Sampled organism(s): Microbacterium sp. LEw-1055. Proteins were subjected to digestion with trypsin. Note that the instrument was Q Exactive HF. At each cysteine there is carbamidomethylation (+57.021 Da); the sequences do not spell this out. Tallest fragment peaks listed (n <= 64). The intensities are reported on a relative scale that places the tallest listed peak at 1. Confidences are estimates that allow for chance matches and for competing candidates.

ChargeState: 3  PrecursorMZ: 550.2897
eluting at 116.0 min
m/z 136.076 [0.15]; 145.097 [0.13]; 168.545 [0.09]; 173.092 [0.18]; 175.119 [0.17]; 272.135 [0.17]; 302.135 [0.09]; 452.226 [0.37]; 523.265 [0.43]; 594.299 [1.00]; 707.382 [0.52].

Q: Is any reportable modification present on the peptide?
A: No modifications to list.

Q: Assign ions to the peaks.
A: 136.08 = immonium Y, 145.10 = a2, 173.09 = b2, 175.12 = y1, 272.14 = y2-NH3, 302.14 = b3, 452.23 = y3, 523.27 = y4, 594.30 = y5, 707.38 = y6

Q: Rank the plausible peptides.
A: TAEEIADVLLAAYNR
Match confidence: 99%

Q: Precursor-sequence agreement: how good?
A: Expected m/z 550.2895; deviation +0.3 ppm.

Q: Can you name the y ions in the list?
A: y1, y3, y4, y5 and y6.